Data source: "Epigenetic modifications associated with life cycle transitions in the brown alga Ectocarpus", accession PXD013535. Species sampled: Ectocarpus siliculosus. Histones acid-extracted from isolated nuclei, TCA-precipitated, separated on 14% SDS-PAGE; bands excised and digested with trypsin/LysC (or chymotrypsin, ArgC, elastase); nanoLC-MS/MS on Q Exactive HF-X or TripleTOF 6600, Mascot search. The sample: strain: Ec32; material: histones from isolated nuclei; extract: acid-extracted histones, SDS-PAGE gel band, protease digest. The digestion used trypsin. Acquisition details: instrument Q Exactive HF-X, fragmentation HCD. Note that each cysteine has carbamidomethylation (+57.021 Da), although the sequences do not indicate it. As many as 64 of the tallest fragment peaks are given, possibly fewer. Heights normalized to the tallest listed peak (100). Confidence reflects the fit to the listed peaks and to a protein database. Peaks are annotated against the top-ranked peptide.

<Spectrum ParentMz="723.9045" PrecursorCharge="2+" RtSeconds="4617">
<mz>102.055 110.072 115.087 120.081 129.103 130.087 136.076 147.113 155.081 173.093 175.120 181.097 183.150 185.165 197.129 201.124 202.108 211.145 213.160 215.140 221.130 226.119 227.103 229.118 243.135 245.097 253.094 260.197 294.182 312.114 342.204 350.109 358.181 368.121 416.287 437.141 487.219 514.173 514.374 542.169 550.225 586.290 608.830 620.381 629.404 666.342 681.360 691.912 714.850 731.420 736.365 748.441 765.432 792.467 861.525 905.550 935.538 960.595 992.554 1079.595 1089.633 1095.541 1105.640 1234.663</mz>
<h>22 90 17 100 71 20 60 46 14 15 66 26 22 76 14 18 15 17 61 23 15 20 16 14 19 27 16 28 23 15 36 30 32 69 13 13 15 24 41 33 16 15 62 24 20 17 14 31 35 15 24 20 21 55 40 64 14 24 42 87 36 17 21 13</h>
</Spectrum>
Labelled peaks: 147.113: y1 | 260.197: y2 | 416.287: y4 | 620.381: y6 | 748.441: y7 | 861.525: y8 | 960.595: y9 | 1089.633: y10 | 245.097: b2 | 358.181: b3 | 487.219: b4 | 586.290: b5 | 129.103: y1-18 | 130.087: y1-17 | 731.420: y7-17 | 181.097: b2-64 | 294.182: b3-64 | 681.360: b6-18 | 691.912: precursor-64^2+ | 342.204: internal IEV | 102.055: E immonium | 120.081: F immonium
Top candidate: M[+15.9949]PIEVIQGFGVLK (0.99)
Modifications: oxidation on M1 | Calculated mass: 1445.7952 Da | Precursor error: -0.5 ppm | Share of listed intensity explained: 34% | Backbone bonds with an ion: 9 of 12 | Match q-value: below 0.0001 | Observed mass: 1445.794 Da | Order taken from the database: M1-P2, G8-F9, G10-V11